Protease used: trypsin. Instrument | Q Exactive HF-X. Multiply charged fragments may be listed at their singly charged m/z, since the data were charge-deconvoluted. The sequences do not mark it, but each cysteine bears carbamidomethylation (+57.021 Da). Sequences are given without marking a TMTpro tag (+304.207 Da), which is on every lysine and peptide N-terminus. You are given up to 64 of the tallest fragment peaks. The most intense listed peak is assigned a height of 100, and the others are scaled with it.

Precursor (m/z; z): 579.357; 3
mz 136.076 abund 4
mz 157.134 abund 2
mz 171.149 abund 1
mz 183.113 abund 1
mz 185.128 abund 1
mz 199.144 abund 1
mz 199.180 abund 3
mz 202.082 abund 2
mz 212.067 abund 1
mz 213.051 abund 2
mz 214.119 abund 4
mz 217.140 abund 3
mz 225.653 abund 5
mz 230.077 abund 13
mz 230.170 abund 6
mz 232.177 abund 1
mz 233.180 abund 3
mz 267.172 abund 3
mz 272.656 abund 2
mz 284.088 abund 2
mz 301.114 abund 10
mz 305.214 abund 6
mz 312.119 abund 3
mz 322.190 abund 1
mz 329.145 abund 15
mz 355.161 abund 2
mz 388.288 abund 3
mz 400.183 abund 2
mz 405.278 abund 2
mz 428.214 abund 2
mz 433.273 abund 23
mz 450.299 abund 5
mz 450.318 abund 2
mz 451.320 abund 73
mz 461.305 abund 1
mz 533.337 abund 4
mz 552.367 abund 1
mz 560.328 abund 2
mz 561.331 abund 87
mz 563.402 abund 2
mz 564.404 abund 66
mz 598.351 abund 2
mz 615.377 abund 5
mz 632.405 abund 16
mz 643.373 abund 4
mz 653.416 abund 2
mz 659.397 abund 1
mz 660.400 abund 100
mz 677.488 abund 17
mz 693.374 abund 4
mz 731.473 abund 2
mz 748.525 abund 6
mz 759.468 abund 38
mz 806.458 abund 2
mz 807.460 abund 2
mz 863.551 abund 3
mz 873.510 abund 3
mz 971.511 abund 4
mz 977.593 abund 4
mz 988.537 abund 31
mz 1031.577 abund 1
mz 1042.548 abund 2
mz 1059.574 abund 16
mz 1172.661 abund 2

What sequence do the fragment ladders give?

Taking the precursor at m/z 579.357 with its charge of 3+, we get a neutral mass of 1735.049 Da.

Reading from the C-terminal end, the y series starts at water plus a proton (19.018):
y1 451.320: +432.302 = K(+304.21)
y2 564.404: +113.084 = L/I
y3 677.488: +113.084 = L/I
y4 748.525: +71.037 = A
y5 863.551: +115.026 = D
y6 977.593: +114.042 = N
How far from the last y ion to MH+? 758.46 = a gap, not read here

b ions in order from the N-terminus, measured from a proton (1.007):
b1 433.273: +432.266 = Q with the terminal +304.21
b2 561.331: +128.058 = Q
b3 660.400: +99.069 = V
b4 759.468: +99.068 = V
b5 873.510: +114.042 = N
b6 988.537: +115.027 = D
b7 1059.574: +71.037 = A
b8 1172.661: +113.087 = L/I
Whole peptide (MH+, less water) minus the last b ion: 545.38 = a gap, perhaps K(+304.21) + L/I

Answer: the peptide is QQVVNDALLK, with calculated mass 1735.049 Da. Note that the steps do not separate L from I.

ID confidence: 0.99
Interpreted peaks:
157.134	AL-28 internal
171.149	VV-28 internal
185.128	AL internal
199.144	VV internal
202.082	ND-28 internal
214.119	VN internal
230.077	ND internal
301.114	NDA internal
305.214	intact tag
329.145	VND internal
400.183	VNDA internal
405.278	a(1)
428.214	VVND internal
433.273	b(1)
451.320	y(1)
533.337	a(2)
561.331	b(2)
564.404	y(2)
632.405	a(3)
643.373	b(3)-17
660.400	b(3)
677.488	y(3)
731.473	a(4)
748.525	y(4)
759.468	b(4)
863.551	y(5)
873.510	b(5)
971.511	b(6)-17
977.593	y(6)
988.537	b(6)
1031.577	a(7)
1042.548	b(7)-17
1059.574	b(7)
1172.661	b(8)